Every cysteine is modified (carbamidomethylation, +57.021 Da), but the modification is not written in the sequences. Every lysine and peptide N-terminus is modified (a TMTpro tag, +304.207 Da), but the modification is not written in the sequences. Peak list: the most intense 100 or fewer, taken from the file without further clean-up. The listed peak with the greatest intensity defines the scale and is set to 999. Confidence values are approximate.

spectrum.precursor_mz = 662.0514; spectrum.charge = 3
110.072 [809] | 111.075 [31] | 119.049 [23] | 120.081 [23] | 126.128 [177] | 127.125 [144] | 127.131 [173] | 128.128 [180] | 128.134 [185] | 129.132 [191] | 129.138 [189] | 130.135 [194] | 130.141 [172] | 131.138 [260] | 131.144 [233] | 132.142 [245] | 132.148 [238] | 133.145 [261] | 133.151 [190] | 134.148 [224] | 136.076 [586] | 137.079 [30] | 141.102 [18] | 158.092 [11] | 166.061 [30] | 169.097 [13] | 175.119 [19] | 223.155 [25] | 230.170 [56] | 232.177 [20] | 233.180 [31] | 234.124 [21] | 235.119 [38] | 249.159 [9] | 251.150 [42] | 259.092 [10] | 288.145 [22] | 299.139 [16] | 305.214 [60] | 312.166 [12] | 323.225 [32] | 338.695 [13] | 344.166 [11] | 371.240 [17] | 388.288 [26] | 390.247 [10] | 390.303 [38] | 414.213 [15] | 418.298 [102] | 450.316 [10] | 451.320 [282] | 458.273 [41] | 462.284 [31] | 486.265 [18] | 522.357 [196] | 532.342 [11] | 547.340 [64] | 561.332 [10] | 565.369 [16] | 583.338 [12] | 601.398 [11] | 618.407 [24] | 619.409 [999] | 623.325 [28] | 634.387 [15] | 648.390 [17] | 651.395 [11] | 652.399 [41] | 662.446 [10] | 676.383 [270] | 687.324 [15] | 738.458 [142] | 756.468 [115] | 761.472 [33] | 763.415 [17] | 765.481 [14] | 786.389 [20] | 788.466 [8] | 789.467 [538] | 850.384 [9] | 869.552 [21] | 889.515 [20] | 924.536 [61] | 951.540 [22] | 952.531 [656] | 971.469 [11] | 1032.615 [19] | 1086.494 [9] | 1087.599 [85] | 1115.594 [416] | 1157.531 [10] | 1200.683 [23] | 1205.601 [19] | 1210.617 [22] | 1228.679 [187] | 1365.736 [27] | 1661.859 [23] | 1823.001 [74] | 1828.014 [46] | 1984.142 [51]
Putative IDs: {"IEELYYLHPAK": "99%"}
Modified residues: only the fixed ones
Molecular formula: C82[13C]14H148N16[15N]4O24
Calculated mass: 1983.1326 Da
Intensity explained: 90%
Cleavages seen: 10 of 10
From protein: NADH dehydrogenase [ubiquinone] 1 alpha subcomplex subunit 13 (NDUFA13, A0A9F2QZF5)
Species: Python bivittatus
Measured neutral mass: 1983.132 Da
Order taken from the database: none
Labelled peaks:
mz,ion
110.072,H immonium
111.075,H immonium M+1
126.128,reporter
127.125,reporter
127.131,reporter
128.128,reporter
128.134,reporter
129.132,reporter
129.138,reporter
130.135,reporter
130.141,reporter
131.138,reporter
131.144,reporter
132.142,reporter
132.148,reporter
133.145,reporter
133.151,reporter
134.148,reporter
136.076,Y immonium
137.079,Y immonium M+1
141.102,int. PA-CO
169.097,int. PA
223.155,int. LH-CO
235.119,int. HP
251.150,int. LH
259.092,int. EE
305.214,whole tag
390.303,a1
414.213,int. YLH
418.298,b1
451.320,y1
522.357,y2
547.340,b2
601.398,y3-H2O
619.409,y3
648.390,a3
676.383,b3
738.458,y4-H2O
756.468,y4
761.472,a4
789.467,b4
869.552,y5
924.536,a5
952.531,b5
1032.615,y6
1087.599,a6
1115.594,b6
1200.683,a7
1228.679,b7
1365.736,b8
1984.142,p

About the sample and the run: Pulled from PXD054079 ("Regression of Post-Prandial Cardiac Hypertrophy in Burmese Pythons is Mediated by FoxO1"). Species of origin: Python bivittatus. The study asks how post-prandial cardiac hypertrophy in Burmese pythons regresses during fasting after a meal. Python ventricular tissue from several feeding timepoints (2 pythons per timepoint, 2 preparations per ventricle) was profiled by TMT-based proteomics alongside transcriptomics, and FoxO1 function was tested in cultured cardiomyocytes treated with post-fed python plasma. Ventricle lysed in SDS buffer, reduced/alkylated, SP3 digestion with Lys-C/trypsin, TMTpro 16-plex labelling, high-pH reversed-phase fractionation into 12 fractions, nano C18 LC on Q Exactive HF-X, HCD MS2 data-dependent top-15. The sample: material: heart ventricle tissue; mixed: pooled feeding timepoints (TMT multiplex). Protein digestion was performed with trypsin. Measurements were performed with Q Exactive HF-X as the instrument. Charge deconvolution was applied to those fragments whose charge was readable.